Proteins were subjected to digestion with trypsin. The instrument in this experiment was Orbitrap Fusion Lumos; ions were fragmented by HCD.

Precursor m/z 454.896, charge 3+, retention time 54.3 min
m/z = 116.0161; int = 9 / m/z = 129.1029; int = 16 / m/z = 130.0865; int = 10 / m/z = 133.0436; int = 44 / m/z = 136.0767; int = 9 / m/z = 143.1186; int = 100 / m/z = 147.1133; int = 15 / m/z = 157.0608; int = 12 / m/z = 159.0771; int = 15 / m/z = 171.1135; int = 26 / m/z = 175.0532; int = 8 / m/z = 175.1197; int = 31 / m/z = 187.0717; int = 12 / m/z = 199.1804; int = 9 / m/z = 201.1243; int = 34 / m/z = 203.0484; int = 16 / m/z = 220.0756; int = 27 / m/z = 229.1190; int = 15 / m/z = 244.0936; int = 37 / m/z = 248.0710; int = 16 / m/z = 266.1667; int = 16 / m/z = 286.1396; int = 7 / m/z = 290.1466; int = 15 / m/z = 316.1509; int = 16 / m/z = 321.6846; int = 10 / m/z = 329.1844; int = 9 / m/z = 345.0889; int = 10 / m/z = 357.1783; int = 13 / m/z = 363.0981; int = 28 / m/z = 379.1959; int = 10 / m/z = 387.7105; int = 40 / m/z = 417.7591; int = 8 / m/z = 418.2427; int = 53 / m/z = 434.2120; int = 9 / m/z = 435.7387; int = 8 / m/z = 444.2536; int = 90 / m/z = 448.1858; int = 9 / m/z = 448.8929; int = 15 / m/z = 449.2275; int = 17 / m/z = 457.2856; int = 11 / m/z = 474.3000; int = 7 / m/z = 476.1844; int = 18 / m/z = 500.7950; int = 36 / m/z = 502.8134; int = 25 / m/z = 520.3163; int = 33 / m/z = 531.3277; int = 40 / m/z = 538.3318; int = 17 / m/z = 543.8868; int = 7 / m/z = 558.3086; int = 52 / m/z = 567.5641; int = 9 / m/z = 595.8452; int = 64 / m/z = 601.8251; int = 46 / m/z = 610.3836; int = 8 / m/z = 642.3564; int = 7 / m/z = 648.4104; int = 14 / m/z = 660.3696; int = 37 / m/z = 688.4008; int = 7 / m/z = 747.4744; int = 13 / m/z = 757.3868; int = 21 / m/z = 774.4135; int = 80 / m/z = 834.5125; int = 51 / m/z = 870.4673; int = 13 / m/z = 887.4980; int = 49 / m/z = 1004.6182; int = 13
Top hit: C(cam)SDILNEIKDR
Chance of being right: 0.99
Formula: C55H95N17O21S | Explained intensity: 63% | Bond coverage: 10 of 10 | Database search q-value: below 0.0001 | Measured neutral mass: 1361.666 Da | Order taken from the database: none
Annotated peaks: y1+ = 175.1197, y2+ = 290.1466, y3+ = 418.2427, y4+ = 531.3277, y4++ = 266.1667, y5+ = 660.3696, y6+ = 774.4135, y6++ = 387.7105, y7+ = 887.4980, y7++ = 444.2536, y8++ = 500.7950, y9++ = 558.3086, y10++ = 601.8251, b2+ = 248.0710, b3+ = 363.0981, b4+ = 476.1844, y5-H2O+ = 642.3564, y5-H2O++ = 321.6846, y6-NH3+ = 757.3868, y6-NH3++ = 379.1959, y7-NH3+ = 870.4673, y7-NH3++ = 435.7387, b3-H2O+ = 345.0889, a1+ = 133.0436, a2+ = 220.0756, a4+ = 448.1858, precursor-H2O+++ = 448.8929, int(DI-CO) = 201.1243, int(DI) = 229.1190, int(NE) = 244.0936, int(SDI) = 316.1509, int(LNE) = 357.1783, precursor-H2O+++ M+1 = 449.2275